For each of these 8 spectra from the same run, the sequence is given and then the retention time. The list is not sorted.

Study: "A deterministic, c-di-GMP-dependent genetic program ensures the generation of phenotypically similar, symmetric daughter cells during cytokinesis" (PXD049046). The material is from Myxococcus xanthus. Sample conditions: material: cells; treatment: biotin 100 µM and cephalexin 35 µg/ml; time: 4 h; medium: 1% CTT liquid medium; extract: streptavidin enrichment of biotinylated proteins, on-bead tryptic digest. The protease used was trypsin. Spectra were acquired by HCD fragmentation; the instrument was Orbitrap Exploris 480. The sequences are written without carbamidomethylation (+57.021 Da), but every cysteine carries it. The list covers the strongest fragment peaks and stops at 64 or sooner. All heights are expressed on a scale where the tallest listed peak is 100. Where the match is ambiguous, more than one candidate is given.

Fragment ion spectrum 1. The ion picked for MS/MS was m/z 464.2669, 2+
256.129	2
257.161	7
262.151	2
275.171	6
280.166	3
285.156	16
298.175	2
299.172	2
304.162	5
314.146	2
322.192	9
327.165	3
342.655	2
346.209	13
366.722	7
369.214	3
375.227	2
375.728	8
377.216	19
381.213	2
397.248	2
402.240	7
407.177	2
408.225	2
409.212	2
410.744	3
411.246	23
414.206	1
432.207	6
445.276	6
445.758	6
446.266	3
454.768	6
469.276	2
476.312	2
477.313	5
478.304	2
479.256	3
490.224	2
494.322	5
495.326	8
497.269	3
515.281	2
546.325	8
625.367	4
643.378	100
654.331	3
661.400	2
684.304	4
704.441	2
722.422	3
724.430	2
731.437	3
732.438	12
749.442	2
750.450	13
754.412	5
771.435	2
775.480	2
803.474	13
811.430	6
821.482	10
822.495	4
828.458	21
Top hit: VGQPTVAGAK (99%)
Fragment assignments: 275.171: y3; 346.209: y4; 445.276: y5; 546.325: y6; 643.378: y7; 322.192: y7²⁺; 771.435: y8; 828.458: y9; 285.156: b3; 625.367: y7-H2O; 754.412: y8-NH3; 377.216: y8-H2O²⁺; 811.430: y9-NH3; 257.161: a3; 280.166: internal PTV-H2O; 298.175: internal PTV; 299.172: internal VAGA; 327.165: internal QPT; 369.214: internal PTVA; 497.269: internal PTVAGA
RT (min): 9.2

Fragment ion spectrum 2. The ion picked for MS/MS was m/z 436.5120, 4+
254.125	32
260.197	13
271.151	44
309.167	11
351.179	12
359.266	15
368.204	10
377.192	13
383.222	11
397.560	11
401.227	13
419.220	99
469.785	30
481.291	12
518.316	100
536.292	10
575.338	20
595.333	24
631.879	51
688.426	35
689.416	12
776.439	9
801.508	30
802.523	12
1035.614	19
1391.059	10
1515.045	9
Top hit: NRPLGGLPHILTDVLK (99%)
Fragment assignments: 260.197: y2; 359.266: y3; 575.338: y5; 688.426: y6; 801.508: y7; 469.785: y8²⁺; 1035.614: y9; 518.316: y9²⁺; 631.879: y12²⁺; 271.151: b2; 368.204: b3; 481.291: b4; 595.333: b6; 254.125: b2-NH3; 351.179: b3-NH3
RT (min): 36.4

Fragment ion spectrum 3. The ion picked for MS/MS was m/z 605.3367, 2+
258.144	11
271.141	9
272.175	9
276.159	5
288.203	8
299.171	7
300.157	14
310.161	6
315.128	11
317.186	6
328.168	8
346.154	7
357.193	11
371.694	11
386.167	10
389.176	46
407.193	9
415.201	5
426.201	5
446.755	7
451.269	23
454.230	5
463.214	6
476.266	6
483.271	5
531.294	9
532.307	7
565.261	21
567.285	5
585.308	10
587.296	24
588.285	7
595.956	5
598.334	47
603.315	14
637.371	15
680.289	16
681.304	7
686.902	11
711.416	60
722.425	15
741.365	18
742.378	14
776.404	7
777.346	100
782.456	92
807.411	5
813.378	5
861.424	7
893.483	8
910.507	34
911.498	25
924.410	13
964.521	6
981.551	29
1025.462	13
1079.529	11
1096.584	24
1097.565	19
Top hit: LDAQALFYLR (99%)
Fragment assignments: 288.203: y2; 451.269: y3; 598.334: y4; 711.416: y5; 782.456: y6; 910.507: y7; 981.551: y8; 1096.584: y9; 300.157: b3; 893.483: y7-NH3; 964.521: y8-NH3; 742.378: b7-NH3; 271.141: internal AQA; 315.128: internal DAQ; 386.167: internal DAQA
Apparently also in the isolation window: ITMSLGIATFPDSAMEK, 3+, precursor 604.64. Ions: 407.193: y3; 565.261: y5; 603.315: b6; 680.289: y6; 777.346: y7; 924.410: y8; 1025.462: y9
RT (min): 31.8

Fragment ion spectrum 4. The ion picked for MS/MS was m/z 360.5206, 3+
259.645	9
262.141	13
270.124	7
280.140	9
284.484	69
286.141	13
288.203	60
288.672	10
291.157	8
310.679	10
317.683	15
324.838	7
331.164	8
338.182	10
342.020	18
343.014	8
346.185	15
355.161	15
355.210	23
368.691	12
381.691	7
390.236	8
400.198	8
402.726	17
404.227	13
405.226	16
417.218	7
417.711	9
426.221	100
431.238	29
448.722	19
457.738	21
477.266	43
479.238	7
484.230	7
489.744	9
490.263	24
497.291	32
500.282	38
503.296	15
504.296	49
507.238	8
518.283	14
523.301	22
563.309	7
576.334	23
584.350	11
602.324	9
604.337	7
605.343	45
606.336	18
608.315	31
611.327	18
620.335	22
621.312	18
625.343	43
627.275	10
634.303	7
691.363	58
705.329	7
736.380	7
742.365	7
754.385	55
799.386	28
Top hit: LDPEQAAHAK (99%)
Fragment assignments: 355.210: y3; 625.343: y6; 754.385: y7; 426.221: y8²⁺; 284.484: y8³⁺; 338.182: y3-NH3; 608.315: y6-NH3; 736.380: y7-H2O; 368.691: y7-H2O²⁺; 417.218: y8-H2O²⁺; 417.711: y8-NH3²⁺; 280.140: internal AAH; 355.161: internal PEQ
Apparently also in the isolation window: DTGLDVSKDK, 3+, precursor 359.85. Ions: 262.141: y2; 390.236: y3; 477.266: y4; 576.334: y5; 691.363: y6
RT (min): 9.6

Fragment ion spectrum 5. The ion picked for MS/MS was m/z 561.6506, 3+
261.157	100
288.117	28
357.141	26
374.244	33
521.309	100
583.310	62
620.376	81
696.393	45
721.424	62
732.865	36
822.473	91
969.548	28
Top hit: LLTGESLFTTVFLNK (99%)
Fragment assignments: 261.157: y2; 374.244: y3; 521.309: y4; 620.376: y5; 721.424: y6; 822.473: y7; 969.548: y8; 583.310: b6-H2O; 696.393: b7-H2O; 288.117: internal TGE
RT (min): 40.0

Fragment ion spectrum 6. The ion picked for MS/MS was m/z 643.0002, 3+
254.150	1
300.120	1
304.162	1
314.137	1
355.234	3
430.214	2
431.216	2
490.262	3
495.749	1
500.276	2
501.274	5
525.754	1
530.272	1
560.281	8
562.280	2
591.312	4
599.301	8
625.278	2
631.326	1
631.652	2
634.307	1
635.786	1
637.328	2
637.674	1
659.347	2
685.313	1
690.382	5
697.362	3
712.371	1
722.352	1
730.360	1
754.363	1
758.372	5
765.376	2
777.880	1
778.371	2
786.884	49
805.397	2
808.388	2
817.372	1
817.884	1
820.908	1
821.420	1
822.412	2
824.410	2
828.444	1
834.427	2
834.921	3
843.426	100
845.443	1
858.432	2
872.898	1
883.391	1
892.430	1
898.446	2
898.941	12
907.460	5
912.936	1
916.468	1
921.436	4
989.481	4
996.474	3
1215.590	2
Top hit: LQLGGSRPEPSDVTSVER (99%)
Fragment assignments: 304.162: y2; 490.262: y4; 591.312: y5; 690.382: y6; 805.397: y7; 892.430: y8; 989.481: y9; 1215.590: y11; 758.372: y14²⁺; 786.884: y15²⁺; 843.426: y16²⁺; 907.460: y17²⁺; 355.234: b3; 599.301: y11-H2O²⁺; 777.880: y15-H2O²⁺; 778.371: y15-NH3²⁺; 834.427: y16-H2O²⁺; 834.921: y16-NH3²⁺; 898.446: y17-H2O²⁺; 898.941: y17-NH3²⁺; 754.363: b15-NH3²⁺; 637.328: precursor-NH3³⁺; 300.120: internal PSD; 314.137: internal EPS
RT (min): 17.7

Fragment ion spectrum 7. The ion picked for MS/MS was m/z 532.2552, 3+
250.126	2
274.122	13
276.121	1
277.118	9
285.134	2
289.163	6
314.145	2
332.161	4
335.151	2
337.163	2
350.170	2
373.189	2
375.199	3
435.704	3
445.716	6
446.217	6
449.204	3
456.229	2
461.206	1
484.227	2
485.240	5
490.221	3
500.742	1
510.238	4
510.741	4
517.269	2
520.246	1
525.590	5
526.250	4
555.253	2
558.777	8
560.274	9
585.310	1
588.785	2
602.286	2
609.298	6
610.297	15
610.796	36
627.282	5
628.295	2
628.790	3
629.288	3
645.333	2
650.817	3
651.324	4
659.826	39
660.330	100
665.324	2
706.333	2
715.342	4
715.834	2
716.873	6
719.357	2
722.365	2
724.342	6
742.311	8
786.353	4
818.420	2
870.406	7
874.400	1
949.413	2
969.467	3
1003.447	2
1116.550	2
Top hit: FETTFVKDHDEAR (99%)
Fragment assignments: 375.199: y3; 490.221: y4; 627.282: y5; 314.145: y5²⁺; 742.311: y6; 870.406: y7; 435.704: y7²⁺; 969.467: y8; 485.240: y8²⁺; 1116.550: y9; 558.777: y9²⁺; 609.298: y10²⁺; 659.826: y11²⁺; 724.342: y12²⁺; 277.118: b2; 650.817: y11-H2O²⁺; 715.342: y12-H2O²⁺; 715.834: y12-NH3²⁺; 461.206: b4-H2O; 350.170: a3; 526.250: precursor-H2O³⁺; 651.324: y11-H2O²⁺+i
RT (min): 15.0

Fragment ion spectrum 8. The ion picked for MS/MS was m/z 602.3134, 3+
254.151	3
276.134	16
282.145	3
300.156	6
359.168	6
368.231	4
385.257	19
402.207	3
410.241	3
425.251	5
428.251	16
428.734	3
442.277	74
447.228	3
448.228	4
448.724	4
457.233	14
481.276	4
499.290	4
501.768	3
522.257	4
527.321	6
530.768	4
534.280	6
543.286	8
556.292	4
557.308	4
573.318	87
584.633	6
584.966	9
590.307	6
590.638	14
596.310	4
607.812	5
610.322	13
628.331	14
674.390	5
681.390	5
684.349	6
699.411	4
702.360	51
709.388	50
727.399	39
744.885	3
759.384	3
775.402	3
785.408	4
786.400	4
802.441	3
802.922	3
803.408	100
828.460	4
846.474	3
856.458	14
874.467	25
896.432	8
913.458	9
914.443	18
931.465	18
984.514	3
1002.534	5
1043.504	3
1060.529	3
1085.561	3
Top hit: EAVKAEVFQTEMGPLR (99%)
Fragment assignments: 385.257: y3; 442.277: y4; 573.318: y5; 702.360: y6; 803.408: y7; 402.207: y7²⁺; 931.465: y8; 802.922: y14²⁺; 300.156: b3; 428.251: b4; 499.290: b5; 628.331: b6; 727.399: b7; 874.467: b8; 1002.534: b9; 501.768: b9²⁺; 368.231: y3-NH3; 425.251: y4-NH3; 556.292: y5-NH3; 684.349: y6-H2O; 913.458: y8-H2O; 914.443: y8-NH3; 457.233: y8-H2O²⁺; 1060.529: y9-H2O; 530.768: y9-H2O²⁺; 744.885: y13-NH3²⁺; 282.145: b3-H2O; 410.241: b4-H2O; 481.276: b5-H2O; 610.322: b6-H2O; 709.388: b7-H2O; 856.458: b8-H2O; 428.734: b8-H2O²⁺; 984.514: b9-H2O; 1085.561: b10-H2O; 543.286: b10-H2O²⁺; 607.812: b11-H2O²⁺; 846.474: a8; 596.310: precursor-H2O³⁺; 276.134: internal FQ
RT (min): 24.3